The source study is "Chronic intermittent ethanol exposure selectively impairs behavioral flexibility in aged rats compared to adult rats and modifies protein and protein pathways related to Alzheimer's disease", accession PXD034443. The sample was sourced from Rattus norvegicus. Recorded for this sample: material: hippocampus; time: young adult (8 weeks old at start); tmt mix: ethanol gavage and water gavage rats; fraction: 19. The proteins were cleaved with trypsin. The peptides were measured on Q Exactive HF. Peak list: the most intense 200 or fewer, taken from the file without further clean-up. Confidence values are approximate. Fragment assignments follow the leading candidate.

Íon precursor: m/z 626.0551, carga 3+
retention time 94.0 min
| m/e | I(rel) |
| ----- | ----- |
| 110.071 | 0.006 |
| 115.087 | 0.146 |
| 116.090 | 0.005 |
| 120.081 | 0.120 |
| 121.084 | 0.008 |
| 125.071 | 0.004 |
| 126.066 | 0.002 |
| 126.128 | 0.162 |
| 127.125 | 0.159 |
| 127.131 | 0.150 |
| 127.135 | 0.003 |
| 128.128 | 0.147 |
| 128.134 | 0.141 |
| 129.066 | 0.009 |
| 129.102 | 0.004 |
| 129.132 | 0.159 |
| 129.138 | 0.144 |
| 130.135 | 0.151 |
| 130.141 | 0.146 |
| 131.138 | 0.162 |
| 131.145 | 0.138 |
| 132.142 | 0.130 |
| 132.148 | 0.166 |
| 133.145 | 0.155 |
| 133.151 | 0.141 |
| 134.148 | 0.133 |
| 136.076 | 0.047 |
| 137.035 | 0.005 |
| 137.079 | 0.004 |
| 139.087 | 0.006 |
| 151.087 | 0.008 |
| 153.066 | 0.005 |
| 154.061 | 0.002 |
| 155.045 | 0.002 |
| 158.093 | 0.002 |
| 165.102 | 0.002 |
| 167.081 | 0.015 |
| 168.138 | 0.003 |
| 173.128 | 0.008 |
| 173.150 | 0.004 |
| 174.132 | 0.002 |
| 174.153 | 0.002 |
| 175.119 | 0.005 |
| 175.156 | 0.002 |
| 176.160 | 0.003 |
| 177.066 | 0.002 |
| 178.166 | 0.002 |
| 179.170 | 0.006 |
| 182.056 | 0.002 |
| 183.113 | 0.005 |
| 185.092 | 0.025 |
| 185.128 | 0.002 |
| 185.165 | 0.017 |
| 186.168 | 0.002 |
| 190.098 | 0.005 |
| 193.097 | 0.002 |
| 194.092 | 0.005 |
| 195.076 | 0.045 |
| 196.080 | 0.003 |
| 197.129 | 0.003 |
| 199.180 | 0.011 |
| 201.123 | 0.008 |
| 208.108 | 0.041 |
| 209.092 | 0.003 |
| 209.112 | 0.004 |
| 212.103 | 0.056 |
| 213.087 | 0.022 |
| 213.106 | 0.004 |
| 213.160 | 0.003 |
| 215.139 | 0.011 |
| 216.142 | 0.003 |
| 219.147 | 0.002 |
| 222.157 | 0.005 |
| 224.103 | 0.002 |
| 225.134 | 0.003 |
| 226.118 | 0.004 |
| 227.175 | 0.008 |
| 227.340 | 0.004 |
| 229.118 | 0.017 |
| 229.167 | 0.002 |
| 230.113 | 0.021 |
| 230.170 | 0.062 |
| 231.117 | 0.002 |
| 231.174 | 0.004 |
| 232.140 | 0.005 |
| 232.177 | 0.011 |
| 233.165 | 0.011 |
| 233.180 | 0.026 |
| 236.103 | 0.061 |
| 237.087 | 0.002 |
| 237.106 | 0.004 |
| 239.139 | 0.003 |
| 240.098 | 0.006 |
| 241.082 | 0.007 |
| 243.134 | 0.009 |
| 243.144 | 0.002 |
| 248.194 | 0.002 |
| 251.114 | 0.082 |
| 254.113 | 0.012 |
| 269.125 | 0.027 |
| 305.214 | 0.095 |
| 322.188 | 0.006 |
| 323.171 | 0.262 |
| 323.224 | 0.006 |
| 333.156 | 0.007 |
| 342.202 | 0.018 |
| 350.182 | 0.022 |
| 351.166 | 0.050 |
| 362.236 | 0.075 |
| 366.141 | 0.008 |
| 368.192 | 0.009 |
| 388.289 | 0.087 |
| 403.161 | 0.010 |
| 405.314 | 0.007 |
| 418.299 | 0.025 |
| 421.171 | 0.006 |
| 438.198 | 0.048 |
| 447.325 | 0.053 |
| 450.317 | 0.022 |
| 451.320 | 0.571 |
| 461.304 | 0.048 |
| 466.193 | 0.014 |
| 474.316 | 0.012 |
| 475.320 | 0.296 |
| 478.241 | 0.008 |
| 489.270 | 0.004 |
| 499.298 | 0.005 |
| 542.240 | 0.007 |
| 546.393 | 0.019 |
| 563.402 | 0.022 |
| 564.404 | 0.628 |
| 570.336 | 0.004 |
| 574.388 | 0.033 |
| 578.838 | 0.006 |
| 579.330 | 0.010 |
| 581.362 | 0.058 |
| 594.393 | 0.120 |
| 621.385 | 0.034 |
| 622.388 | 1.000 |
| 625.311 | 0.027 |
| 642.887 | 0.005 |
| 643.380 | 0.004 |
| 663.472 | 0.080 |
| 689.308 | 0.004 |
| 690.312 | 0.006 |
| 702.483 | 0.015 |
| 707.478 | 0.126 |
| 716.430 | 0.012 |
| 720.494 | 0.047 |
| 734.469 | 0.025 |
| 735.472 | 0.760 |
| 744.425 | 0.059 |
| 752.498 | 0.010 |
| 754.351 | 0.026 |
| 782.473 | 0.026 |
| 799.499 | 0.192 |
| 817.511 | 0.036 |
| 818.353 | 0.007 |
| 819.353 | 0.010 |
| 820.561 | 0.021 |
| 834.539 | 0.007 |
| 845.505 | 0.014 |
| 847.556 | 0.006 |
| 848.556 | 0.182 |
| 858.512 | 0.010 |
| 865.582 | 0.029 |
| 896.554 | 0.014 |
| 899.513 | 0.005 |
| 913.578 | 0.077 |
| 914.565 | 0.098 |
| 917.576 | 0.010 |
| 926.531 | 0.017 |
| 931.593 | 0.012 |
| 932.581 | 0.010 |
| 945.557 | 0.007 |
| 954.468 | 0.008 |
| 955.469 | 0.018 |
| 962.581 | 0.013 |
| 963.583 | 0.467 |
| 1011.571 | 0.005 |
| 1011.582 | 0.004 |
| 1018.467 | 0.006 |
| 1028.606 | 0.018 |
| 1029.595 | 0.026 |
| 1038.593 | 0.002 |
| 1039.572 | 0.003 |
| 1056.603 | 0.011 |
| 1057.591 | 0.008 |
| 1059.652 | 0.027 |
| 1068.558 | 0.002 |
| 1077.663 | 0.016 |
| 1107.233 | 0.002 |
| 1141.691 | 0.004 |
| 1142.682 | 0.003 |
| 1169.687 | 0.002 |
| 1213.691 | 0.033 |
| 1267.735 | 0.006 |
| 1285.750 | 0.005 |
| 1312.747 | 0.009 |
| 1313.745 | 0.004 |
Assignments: no assignments
Putative IDs: unknown